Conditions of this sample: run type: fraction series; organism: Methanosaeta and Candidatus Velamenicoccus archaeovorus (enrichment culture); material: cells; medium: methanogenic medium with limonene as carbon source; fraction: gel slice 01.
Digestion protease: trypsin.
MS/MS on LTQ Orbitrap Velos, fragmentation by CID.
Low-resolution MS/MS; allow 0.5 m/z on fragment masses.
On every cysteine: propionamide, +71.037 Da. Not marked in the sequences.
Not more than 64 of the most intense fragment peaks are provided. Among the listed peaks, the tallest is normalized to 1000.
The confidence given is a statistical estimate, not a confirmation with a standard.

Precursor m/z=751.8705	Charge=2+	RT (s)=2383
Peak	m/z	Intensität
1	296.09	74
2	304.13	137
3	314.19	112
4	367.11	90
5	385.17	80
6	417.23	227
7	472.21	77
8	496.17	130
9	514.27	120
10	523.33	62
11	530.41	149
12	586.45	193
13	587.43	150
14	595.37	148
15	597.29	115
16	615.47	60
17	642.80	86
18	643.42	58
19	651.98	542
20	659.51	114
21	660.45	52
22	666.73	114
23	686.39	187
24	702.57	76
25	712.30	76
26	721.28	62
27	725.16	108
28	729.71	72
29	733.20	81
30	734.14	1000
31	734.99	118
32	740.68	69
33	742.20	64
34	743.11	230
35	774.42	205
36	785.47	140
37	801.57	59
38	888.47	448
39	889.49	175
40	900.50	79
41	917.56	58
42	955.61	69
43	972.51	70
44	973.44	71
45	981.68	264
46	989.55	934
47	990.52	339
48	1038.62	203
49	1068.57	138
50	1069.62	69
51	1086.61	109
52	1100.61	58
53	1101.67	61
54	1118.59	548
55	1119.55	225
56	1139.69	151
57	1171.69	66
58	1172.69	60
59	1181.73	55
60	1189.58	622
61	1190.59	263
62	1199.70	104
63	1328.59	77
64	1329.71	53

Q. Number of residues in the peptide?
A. 13 residues in total.

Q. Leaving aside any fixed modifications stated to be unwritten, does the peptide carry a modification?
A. No modification to report.

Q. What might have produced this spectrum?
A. EAIAETNDELLER (prob. 0.99)

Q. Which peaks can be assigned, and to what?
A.
- 304.13: y2
- 417.23: y3
- 530.41: y4
- 659.51: y5
- 774.42: y6
- 888.47: y7
- 989.55: y8
- 1118.59: y9
- 1189.58: y10
- 595.37: y10^2+
- 651.98: y11^2+
- 314.19: b3
- 385.17: b4
- 514.27: b5
- 615.47: b6
- 973.44: b9
- 1086.61: b10
- 1199.70: b11
- 1328.59: b12
- 972.51: y8-NH3
- 1100.61: y9-H2O
- 1101.67: y9-NH3
- 586.45: y10-H2O^2+
- 642.80: y11-H2O^2+
- 296.09: b3-H2O
- 367.11: b4-H2O
- 496.17: b5-H2O
- 597.29: b6-H2O
- 712.30: b7-NH3
- 1068.57: b10-H2O
- 1181.73: b11-H2O
- 743.11: precursor-H2O^2+
- 660.45: y5 iso1
- 889.49: y7 iso1
- 990.52: y8 iso1
- 1119.55: y9 iso1
- 1190.59: y10 iso1
- 1329.71: b12 iso1

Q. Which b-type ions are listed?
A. b3, b4, b5, b6, b9, b10, b11 and b12.

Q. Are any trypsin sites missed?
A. Zero missed sites.

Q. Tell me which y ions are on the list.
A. y2, y3, y4, y5, y6, y7, y8, y9, y10 and y11.